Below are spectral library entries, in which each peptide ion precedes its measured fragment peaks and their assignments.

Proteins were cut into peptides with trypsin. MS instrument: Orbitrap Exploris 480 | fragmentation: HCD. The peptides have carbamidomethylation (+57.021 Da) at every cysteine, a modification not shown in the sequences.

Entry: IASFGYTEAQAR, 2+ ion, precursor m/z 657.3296
110.071 / 8
120.081 / 29 (F immonium)
129.102 / 14
136.076 / 29 (Y immonium)
143.118 / 4
147.113 / 11
157.134 / 36 (a2)
159.077 / 5 (int. AS)
159.113 / 5
171.149 / 7
175.119 / 15 (y1)
185.128 / 47 (b2)
185.165 / 6
187.108 / 4
193.097 / 22 (int. GY-CO)
199.181 / 4
200.139 / 5
207.113 / 32 (int. SF-CO)
215.139 / 7
221.092 / 4 (int. GY)
228.134 / 6
235.108 / 12 (int. SF)
243.134 / 8
244.092 / 6
246.156 / 5 (y2)
254.150 / 17 (b3-H2O)
272.160 / 17 (b3)
292.129 / 10 (int. SFG)
299.171 / 4
343.162 / 4
363.166 / 5 (int. ASFG)
373.224 / 5
374.214 / 4 (y3)
391.233 / 4
445.252 / 16 (y4)
508.251 / 5
519.289 / 6
556.262 / 5 (y10-H2O++)
574.294 / 15 (y5)
613.367 / 4
645.335 / 4
660.353 / 4
675.342 / 54 (y6)
686.346 / 15
731.406 / 8
747.390 / 5
758.428 / 5
790.446 / 4
817.386 / 5
821.392 / 5
838.405 / 31 (y7)
847.401 / 8
848.407 / 12
871.428 / 7
877.416 / 5 (y8-H2O)
894.458 / 6
895.427 / 100 (y8)
918.431 / 5
970.496 / 4
973.519 / 4
1015.488 / 15
1042.495 / 29 (y9)
1129.528 / 59 (y10)
1200.565 / 22 (y11)
Match confidence: 99%

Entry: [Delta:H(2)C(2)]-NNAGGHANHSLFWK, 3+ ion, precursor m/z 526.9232
102.055 / 10
110.071 / 51 (H immonium)
113.071 / 38 (a1)
120.081 / 83 (F immonium)
129.102 / 68 (y1-H2O)
130.065 / 18
130.086 / 32 (y1-NH3)
136.076 / 72
141.066 / 18 (b1)
147.113 / 65 (y1)
156.077 / 10
158.092 / 11
159.092 / 49 (W immonium)
165.103 / 10
175.119 / 27
186.124 / 17
187.107 / 11
193.097 / 10
199.180 / 30
201.123 / 12
214.119 / 41
219.149 / 18
227.114 / 15 (a2)
227.175 / 11
233.165 / 16
238.082 / 19 (b2-NH3)
242.666 / 16
249.160 / 68
255.109 / 33 (b2)
277.154 / 11
333.192 / 34 (y2)
357.214 / 12
373.209 / 25
389.212 / 94
400.224 / 13
468.886 / 14
480.257 / 13 (y3)
484.324 / 22
501.225 / 19
501.564 / 19
506.900 / 18
515.573 / 11
551.257 / 24
570.292 / 10 (y9++)
576.263 / 22
591.317 / 100
598.802 / 14 (y10++)
609.343 / 12
627.312 / 38 (y11++)
634.833 / 70
662.831 / 39 (y12++)
667.826 / 10
680.371 / 34 (y5)
684.367 / 38
689.347 / 19
713.420 / 31
724.844 / 10
741.389 / 31
745.389 / 10
777.418 / 74
778.381 / 11
779.369 / 13
799.442 / 10
1002.519 / 11 (y8)
Match confidence: 85%

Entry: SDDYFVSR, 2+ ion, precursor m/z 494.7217
101.071 / 7
102.055 / 7
110.071 / 12
114.091 / 13
115.050 / 13
120.081 / 74 (F immonium)
129.102 / 21
130.050 / 9
130.086 / 7
131.082 / 12
136.076 / 40 (Y immonium)
143.118 / 8
147.077 / 9
147.113 / 12
155.082 / 5
157.061 / 50
157.134 / 6
158.093 / 6 (y1-NH3)
171.113 / 8
173.092 / 6
173.128 / 8
175.071 / 43 (a2)
175.119 / 33 (y1)
183.149 / 5
187.144 / 9
201.124 / 7
203.066 / 55 (b2)
207.113 / 8
215.139 / 6
219.134 / 5
221.128 / 6
233.165 / 12
245.125 / 10 (y2-NH3)
249.124 / 19
249.160 / 13
251.103 / 19 (int. DY-CO)
258.145 / 7
262.151 / 25 (y2)
275.171 / 6
277.119 / 8
277.155 / 12
279.098 / 6 (int. DY)
288.203 / 6
300.083 / 6 (b3-H2O)
318.093 / 55 (b3)
361.220 / 45 (y3)
378.206 / 10
435.151 / 8
437.740 / 20
453.163 / 8
461.247 / 8
508.288 / 100 (y4)
529.310 / 22
557.280 / 5
562.284 / 5
563.287 / 6
658.352 / 9
671.352 / 65 (y5)
676.375 / 18
755.405 / 9
777.419 / 14
786.379 / 89 (y6)
874.473 / 7
901.406 / 14 (y7)
Match confidence: 99%